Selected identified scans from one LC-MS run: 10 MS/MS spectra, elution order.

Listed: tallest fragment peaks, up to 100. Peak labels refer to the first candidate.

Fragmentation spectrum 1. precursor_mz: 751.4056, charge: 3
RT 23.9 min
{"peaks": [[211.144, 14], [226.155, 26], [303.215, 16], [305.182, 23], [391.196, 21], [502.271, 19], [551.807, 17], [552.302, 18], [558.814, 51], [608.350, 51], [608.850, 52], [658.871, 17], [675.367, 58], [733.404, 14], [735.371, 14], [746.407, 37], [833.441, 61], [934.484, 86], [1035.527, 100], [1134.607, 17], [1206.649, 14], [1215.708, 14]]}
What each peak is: y3 +ASK (305.182), y7 (675.367), y8 +A (746.407), y9 +S (833.441), y10 +T (934.484), y11 +T (1035.527), y12 +V (1134.607), b2 +IP (211.144), b11 2+ (558.814), b12 +V (1215.708), b12 2+ (608.350), b13 2+ +T (658.871), int(PK) (226.155), b12 2+ isotope (608.850)
Candidates, best first:
1. IPKHEKPGSAAVTTSAGEAIASK selected as M+2 | 0.90

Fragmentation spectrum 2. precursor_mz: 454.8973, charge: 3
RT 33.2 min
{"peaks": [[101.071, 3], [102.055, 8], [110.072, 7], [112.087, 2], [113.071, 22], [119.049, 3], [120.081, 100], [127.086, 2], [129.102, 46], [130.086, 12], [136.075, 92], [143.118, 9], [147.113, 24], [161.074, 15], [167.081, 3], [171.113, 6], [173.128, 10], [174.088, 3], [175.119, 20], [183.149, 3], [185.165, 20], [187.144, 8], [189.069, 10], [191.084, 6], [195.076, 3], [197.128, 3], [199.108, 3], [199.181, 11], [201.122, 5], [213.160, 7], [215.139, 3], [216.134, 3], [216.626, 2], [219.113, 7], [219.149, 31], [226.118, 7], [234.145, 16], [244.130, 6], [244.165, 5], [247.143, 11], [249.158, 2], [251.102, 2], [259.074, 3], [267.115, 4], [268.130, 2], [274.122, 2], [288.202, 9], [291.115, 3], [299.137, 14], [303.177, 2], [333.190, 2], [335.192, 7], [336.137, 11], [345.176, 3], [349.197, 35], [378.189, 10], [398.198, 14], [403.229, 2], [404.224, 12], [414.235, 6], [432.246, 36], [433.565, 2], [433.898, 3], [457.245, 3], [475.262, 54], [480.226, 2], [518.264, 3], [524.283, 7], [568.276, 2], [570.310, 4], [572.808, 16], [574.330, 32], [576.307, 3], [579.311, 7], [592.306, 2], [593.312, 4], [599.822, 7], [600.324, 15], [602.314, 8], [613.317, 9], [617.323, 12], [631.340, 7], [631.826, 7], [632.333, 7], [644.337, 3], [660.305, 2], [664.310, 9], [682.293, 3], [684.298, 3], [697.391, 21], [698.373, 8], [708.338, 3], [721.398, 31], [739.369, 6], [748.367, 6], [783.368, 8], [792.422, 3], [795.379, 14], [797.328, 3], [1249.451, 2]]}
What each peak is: y1 +K (147.113), y2 +S (234.145), y3 +T (335.192), y4 +P (432.246), y4 2+ (216.626), y5 +F (579.311), y7 +NV (792.422), b5 (684.298), b6 +V (783.368), y1-H2O (129.102), y1-NH3 (130.086), y2-H2O (216.134), y4-H2O (414.235), a2 (299.137), imm(F) (120.081), imm(Y) (136.075)
Candidates, best first:
1. YYDKNVFPTSK selected as M+1 | 0.98

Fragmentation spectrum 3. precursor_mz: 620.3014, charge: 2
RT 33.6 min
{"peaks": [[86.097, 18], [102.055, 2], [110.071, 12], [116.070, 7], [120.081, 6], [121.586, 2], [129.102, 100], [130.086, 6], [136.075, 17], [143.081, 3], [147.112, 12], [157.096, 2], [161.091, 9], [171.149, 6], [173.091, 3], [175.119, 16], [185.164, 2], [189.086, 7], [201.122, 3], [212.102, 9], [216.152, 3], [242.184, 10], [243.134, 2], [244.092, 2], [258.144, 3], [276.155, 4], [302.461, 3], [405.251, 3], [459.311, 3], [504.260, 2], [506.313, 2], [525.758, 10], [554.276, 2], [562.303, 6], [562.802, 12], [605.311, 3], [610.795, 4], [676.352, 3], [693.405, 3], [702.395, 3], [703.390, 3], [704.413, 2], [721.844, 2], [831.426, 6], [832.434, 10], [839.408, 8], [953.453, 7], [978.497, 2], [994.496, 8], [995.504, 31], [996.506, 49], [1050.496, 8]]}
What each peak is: y1 +K (147.112), y2 +E (276.155), y4 +LD (504.260), y5 +T (605.311), y6 +A (676.352), y7 +Y (839.408), y8 +N (953.453), y9 +P (1050.496), y9 2+ (525.758), b2 +ST (189.086), y1-H2O (129.102), y1-NH3 (130.086), a2 (161.091), a3 (258.144), precursor-H2O 2+ (610.795), imm(L/I) (86.097), imm(E) (102.055), imm(Y) (136.075)
Candidates, best first:
1. STPNYATLDEK selected as M+1 | 0.99

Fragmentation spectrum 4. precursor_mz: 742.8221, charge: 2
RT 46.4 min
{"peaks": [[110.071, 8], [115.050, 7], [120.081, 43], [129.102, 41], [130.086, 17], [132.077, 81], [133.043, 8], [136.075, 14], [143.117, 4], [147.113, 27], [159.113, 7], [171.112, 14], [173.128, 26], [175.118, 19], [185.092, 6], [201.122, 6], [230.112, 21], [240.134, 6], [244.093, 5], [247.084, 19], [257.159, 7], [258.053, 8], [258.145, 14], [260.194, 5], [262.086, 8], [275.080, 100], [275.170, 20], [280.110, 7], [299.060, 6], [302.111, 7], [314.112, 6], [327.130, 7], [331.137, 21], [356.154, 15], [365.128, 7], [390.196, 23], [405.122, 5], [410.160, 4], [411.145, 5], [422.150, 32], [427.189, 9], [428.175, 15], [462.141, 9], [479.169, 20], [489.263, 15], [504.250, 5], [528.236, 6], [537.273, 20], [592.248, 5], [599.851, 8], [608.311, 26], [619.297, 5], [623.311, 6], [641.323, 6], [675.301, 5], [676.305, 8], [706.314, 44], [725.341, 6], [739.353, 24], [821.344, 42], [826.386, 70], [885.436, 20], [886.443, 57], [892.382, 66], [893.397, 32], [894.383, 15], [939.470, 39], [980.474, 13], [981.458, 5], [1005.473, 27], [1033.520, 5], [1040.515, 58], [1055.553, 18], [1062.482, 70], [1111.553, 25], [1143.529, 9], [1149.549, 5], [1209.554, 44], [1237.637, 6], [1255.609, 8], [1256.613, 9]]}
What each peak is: y1 +K (147.113), y2 +Q (275.170), y3 +D (390.196), y4 +V (489.263), y6 +GC[Carbamidomethyl] (706.314), y7 +D (821.344), y8 +A (892.382), y9 +L (1005.473), y10 +G (1062.482), y11 +F (1209.554), b2 +NC[Carbamidomethyl] (275.080), b3 +F (422.150), b4 +G (479.169), b5 +L (592.248), y1-H2O (129.102), y1-NH3 (130.086), y2-H2O (257.159), y2-NH3 (258.145), b2-NH3 (258.053), b3-NH3 (405.122), b4-NH3 (462.141), a2 (247.084), int(GL-CO) (143.117), int(GL) (171.112), int(DQ) (244.093), int(C[Carbamidomethyl]FG) (365.128), imm(F) (120.081), imm(C(cam)) (133.043)
Candidates, best first:
1. NC[Carbamidomethyl]FGLADGC[Carbamidomethyl]VDQK selected as M+1 | 0.99

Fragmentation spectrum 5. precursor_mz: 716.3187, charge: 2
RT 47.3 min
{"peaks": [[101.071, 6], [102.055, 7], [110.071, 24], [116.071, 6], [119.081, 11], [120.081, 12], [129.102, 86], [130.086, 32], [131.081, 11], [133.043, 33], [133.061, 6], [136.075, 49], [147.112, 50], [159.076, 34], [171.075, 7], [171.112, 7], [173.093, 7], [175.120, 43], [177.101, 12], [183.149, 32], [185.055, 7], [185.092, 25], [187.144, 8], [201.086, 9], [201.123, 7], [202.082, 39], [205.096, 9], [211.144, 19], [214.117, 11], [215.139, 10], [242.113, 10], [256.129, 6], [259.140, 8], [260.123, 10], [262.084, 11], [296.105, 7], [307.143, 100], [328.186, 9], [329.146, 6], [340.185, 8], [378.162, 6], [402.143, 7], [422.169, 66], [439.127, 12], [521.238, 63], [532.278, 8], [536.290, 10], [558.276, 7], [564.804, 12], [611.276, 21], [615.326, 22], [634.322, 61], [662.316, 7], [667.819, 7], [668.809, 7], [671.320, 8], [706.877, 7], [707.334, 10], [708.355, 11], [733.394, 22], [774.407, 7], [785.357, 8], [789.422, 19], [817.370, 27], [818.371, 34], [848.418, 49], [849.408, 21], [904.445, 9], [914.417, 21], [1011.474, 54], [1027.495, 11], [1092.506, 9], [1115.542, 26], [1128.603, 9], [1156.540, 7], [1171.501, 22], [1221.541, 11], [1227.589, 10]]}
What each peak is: y1 +K (147.112), y2 +C[Carbamidomethyl] (307.143), y3 +D (422.169), y4 +V (521.238), y5 +I (634.322), y6 +V (733.394), y7 +D (848.418), y8 +Y (1011.474), y9 +C[Carbamidomethyl] (1171.501), b2 +TG (159.076), b3 +T (260.123), y1-H2O (129.102), y1-NH3 (130.086), b3-H2O (242.113), b4-H2O (402.143), a2 (131.081), int(TC[Carbamidomethyl]) (262.084), int(DVI) (328.186), int(YDV) (378.162), int(C[Carbamidomethyl]YD) (439.127), imm(C(cam)) (133.043), imm(Y) (136.075)
Candidates, best first:
1. TGTC[Carbamidomethyl]YDVIVDC[Carbamidomethyl]K selected as M+1 | 0.99

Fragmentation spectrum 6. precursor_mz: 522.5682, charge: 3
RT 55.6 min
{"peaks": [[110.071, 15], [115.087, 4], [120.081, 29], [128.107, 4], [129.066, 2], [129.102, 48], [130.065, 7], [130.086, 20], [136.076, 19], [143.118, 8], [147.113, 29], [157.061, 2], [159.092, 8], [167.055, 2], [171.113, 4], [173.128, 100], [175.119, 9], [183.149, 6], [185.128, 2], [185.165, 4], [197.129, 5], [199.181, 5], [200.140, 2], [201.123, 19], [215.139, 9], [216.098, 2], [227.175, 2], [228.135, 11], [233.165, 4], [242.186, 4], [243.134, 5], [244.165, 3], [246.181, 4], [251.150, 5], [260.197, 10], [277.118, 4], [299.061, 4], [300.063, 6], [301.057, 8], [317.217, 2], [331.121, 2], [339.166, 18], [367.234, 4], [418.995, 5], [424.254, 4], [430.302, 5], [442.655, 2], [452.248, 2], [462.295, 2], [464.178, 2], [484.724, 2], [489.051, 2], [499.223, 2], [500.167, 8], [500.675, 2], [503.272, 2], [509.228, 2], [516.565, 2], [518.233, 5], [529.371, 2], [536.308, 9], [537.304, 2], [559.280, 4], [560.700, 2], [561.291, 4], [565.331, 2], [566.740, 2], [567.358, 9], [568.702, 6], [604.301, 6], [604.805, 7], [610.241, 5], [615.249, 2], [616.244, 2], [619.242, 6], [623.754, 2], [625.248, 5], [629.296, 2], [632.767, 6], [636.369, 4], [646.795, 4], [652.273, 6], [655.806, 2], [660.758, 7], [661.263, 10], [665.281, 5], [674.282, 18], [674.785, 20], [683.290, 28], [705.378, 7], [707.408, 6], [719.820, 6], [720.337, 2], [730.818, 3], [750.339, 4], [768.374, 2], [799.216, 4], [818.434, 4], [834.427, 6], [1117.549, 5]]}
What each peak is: y1 +K (147.113), y2 +V (246.181), y3 +A (317.217), y4 +L (430.302), y5 +H (567.358), y6 +D[Cation:Ca] (720.337), y8 2+ +WE (518.233), y10 2+ +ND (632.767), y11 2+ +T (683.290), b2 +SL (201.123), b9 2+ (568.702), b10 2+ +L (625.248), b11 2+ +A (660.758), y1-H2O (129.102), y1-NH3 (130.086), y8-H2O 2+ (509.228), y9-H2O 2+ (566.740), y11-H2O 2+ (674.282), y11-NH3 2+ (674.785), b10-H2O 2+ (616.244), a2 (173.128), precursor-H2O 3+ (516.565), int(AV-CO) (143.118), int(AV) (171.113), int(LA) (185.128), int(LT-H2O) (197.129), int(LT) (215.139), int(TN) (216.098), int(HL) (251.150), imm(H) (110.071), imm(W) (159.092), b11 2+ isotope (661.263)
Candidates, best first:
1. SLTNDWEDHLAVK, carrying a calcium ion in place of two protons (+37.947 Da) at an undetermined site | 0.90

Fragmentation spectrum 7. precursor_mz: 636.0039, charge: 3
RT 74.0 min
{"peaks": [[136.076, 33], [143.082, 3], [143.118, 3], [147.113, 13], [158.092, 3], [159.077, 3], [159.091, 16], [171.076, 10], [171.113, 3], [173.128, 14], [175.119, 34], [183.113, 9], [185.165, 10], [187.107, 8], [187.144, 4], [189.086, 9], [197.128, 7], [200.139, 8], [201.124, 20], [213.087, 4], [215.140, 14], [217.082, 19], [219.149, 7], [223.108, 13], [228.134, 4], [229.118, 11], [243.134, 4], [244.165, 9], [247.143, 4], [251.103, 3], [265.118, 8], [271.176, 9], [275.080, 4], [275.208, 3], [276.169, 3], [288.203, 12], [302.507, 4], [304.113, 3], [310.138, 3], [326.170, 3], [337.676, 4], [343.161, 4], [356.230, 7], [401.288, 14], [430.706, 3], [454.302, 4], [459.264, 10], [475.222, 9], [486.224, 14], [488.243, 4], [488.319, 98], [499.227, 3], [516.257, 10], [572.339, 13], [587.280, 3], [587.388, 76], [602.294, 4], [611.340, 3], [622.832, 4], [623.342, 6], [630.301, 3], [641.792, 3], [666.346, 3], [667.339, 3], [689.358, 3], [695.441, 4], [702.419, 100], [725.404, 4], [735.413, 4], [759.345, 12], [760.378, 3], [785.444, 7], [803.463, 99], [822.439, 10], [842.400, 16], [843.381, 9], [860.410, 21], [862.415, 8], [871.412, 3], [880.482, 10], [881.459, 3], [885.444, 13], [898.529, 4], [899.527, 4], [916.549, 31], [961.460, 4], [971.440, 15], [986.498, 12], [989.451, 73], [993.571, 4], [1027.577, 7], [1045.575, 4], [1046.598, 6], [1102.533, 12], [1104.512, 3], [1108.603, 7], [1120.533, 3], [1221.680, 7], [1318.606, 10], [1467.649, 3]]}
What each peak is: y1 +R (175.119), y2 +L (288.203), y3 +I (401.288), y4 +S (488.319), y5 +V (587.388), y6 +D (702.419), y7 +T (803.463), y8 +L (916.549), b3 +KLN (356.230), b4 +C[Carbamidomethyl] (516.257), b7 +WGT (860.410), b7 2+ (430.706), b8 +E (989.451), b9 +L (1102.533), b10 2+ +T (602.294), b11 +D (1318.606), y1-NH3 (158.092), y2-NH3 (271.176), y7-H2O (785.444), y8-H2O (898.529), y8-NH3 (899.527), y9-H2O (1027.577), b4-NH3 (499.227), b5-NH3 2+ (343.161), b7-H2O (842.400), b7-NH3 (843.381), b8-H2O (971.440), b8-H2O 2+ (486.224), a8 (961.460), int(GT) (159.077), int(SI-CO) (173.128), int(SI-H2O) (183.113), int(VS) (187.107), int(LT-CO) (187.144), int(TD-CO) (189.086), int(LT-H2O) (197.128), int(LN-CO) (200.139), int(SI) (201.124), int(LT) (215.140), int(TD) (217.082), int(LN) (228.134), int(EL) (243.134), int(NC[Carbamidomethyl]) (275.080), imm(W) (159.091)
Candidates, best first:
1. KLNC[Carbamidomethyl]WGTELTDVSILR selected as M+1 | 0.99

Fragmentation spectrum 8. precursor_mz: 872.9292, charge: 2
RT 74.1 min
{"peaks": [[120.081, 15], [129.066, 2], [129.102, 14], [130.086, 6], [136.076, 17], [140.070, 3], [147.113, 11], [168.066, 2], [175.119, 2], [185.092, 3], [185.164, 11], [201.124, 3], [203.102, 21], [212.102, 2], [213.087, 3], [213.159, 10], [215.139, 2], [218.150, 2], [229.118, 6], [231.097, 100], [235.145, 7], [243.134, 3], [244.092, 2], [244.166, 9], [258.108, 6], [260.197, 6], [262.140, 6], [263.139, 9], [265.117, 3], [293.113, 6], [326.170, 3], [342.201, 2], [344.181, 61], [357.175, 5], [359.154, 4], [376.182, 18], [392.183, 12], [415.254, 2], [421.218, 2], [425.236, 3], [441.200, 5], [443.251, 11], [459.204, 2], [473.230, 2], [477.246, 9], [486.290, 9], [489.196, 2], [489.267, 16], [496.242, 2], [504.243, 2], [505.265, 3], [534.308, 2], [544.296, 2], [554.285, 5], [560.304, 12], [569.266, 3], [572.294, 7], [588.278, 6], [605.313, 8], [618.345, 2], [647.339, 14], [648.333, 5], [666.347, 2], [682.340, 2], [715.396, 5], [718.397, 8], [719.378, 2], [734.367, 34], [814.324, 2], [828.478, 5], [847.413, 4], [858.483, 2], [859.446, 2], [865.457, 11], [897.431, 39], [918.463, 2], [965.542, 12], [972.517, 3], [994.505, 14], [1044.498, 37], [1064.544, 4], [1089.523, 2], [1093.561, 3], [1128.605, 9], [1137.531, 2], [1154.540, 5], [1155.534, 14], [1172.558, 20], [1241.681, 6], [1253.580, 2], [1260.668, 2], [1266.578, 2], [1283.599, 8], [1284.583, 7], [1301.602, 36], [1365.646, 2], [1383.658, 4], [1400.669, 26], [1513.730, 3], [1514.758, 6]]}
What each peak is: y1 +K (147.113), y2 +D (262.140), y3 +N (376.182), y4 +L (489.267), y5 +A (560.304), y6 +S (647.339), y7 +S (734.367), y8 +Y (897.431), y9 +F (1044.498), y10 +Q (1172.558), y11 +E (1301.602), y12 +V (1400.669), b2 +TE (231.097), b3 +I (344.181), b4 +V (443.251), b5 +E (572.294), b7 +QF (847.413), y1-H2O (129.102), y1-NH3 (130.086), y3-NH3 (359.154), y10-H2O (1154.540), y10-NH3 (1155.534), y11-H2O (1283.599), y11-NH3 (1284.583), b2-H2O (213.087), b3-H2O (326.170), b4-H2O (425.236), b5-H2O (554.285), b6-H2O (682.340), a2 (203.102), a4 (415.254), a5 (544.296), int(IV-CO) (185.164), int(VE-CO) (201.124), int(IV) (213.159), int(EI-CO) (215.139), int(VE) (229.118), int(EI) (243.134), int(EQ) (258.108), int(EIV) (342.201), int(VEQ) (357.175), int(VEQF) (504.243), imm(F) (120.081), imm(Y) (136.076)
Candidates, best first:
1. TEIVEQFYSSALNDK selected as M+1 | 0.99

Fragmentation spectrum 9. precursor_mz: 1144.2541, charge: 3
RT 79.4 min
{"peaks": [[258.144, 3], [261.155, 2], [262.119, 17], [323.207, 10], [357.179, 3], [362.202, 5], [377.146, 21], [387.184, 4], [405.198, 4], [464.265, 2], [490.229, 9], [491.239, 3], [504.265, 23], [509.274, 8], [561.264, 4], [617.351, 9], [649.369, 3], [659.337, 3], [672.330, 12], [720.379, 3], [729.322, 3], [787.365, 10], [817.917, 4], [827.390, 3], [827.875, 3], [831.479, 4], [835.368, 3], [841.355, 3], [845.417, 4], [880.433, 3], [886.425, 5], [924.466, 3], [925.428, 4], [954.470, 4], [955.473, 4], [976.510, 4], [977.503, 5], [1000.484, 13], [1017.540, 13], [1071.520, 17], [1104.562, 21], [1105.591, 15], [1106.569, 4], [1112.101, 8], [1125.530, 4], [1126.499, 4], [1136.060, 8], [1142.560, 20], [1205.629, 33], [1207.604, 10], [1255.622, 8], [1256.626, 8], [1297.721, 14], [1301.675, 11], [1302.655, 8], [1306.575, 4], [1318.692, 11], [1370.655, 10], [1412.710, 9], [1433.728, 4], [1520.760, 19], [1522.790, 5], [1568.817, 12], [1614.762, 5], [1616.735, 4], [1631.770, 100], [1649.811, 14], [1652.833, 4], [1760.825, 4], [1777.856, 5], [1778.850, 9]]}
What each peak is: y3 +EEK (405.198), y4 +V (504.265), y5 +I (617.351), y7 +TL (831.479), y9 +GE (1017.540), y9 2+ (509.274), y10 +S (1104.562), y11 +T (1205.629), y12 +I (1318.692), y13 +D (1433.728), y14 +S (1520.760), y15 +E (1649.811), y16 +Q (1777.856), b16 (1652.833), b18 2+ +QE (955.473), y2-H2O (258.144), y3-H2O (387.184), y12-NH3 (1301.675), y15-H2O (1631.770), y16-NH3 (1760.825), y16-H2O 2+ (880.433), b16-H2O 2+ (817.917), b30-H2O 2+ (1568.817), int(PPK) (323.207), y16 isotope (1778.850)
Candidates, best first:
1. GFPPKPLDLSNGNTTLQESDITSGETLIVEEK selected as M+1 | 0.85

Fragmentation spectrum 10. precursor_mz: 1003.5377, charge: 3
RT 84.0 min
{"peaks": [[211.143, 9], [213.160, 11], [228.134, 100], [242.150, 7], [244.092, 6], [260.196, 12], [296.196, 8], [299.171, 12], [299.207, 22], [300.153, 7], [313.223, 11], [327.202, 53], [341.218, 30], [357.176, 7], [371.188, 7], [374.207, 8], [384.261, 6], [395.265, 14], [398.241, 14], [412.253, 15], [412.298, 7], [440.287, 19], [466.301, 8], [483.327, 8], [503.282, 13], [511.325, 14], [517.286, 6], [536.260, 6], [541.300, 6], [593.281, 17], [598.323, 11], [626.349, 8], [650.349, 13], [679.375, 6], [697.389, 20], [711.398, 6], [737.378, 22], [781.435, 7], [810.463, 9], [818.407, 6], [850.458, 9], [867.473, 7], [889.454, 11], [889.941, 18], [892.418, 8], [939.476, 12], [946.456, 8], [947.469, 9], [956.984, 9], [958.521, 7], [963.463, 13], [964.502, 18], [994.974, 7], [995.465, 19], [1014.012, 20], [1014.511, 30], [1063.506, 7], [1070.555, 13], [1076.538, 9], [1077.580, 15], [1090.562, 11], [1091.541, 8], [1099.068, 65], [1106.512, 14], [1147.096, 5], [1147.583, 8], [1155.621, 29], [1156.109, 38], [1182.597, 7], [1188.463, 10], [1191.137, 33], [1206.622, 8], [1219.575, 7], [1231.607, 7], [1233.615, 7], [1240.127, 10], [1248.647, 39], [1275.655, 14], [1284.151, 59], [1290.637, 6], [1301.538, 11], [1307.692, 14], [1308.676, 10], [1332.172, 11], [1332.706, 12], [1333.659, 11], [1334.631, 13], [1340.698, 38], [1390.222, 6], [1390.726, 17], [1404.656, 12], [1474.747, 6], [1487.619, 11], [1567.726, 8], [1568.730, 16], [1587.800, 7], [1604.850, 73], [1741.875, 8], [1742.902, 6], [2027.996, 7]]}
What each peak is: y2 +IK (260.196), y4 +NE (503.282), y5 +F (650.349), y6 +S (737.378), y7 +L (850.458), y8 +N (964.502), y9 +L (1077.580), y10 +E (1206.622), y11 +T (1307.692), y14 +PSL (1604.850), y17 2+ +GNH (956.984), y18 2+ +N (1014.012), y19 2+ +I (1070.555), y20 2+ +G (1099.068), y21 2+ +L (1155.621), y22 2+ +A (1191.137), y23 2+ +D (1248.647), y24 2+ +A (1284.151), y25 2+ +L (1340.698), y26 2+ +V (1390.222), b3 +GAV (228.134), b4 +V (327.202), b5 +L (440.287), b6 +A (511.325), b7 +D (626.349), b8 +A (697.389), b9 +L (810.463), y8-NH3 (947.469), y11-NH3 (1290.637), y14-NH3 (1587.800), y20-NH3 2+ (1090.562), y21-NH3 2+ (1147.096), y22-NH3 2+ (1182.597), y23-NH3 2+ (1240.127), y24-NH3 2+ (1275.655), y25-NH3 2+ (1332.172), b8-H2O (679.375), a4 (299.207), a6 (483.327), int(VL) (213.160), int(ALG) (242.150), int(NE) (244.092), int(LAD) (300.153), int(LNL) (341.218), int(ELN) (357.176), int(LGIN) (398.241), y18 2+ isotope (1014.511), y26 2+ isotope (1390.726)
Candidates, best first:
1. GAVVLADALGINGNHPSLTELNLSFNEIK selected as M+2 | 0.99

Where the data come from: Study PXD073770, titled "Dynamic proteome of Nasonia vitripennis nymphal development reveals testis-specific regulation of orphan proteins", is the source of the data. Source organism: Nasonia vitripennis. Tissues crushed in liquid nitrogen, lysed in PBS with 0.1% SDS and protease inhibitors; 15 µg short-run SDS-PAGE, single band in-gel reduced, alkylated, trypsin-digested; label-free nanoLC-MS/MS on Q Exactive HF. The protease here was trypsin. Instrument of acquisition: Q Exactive HF.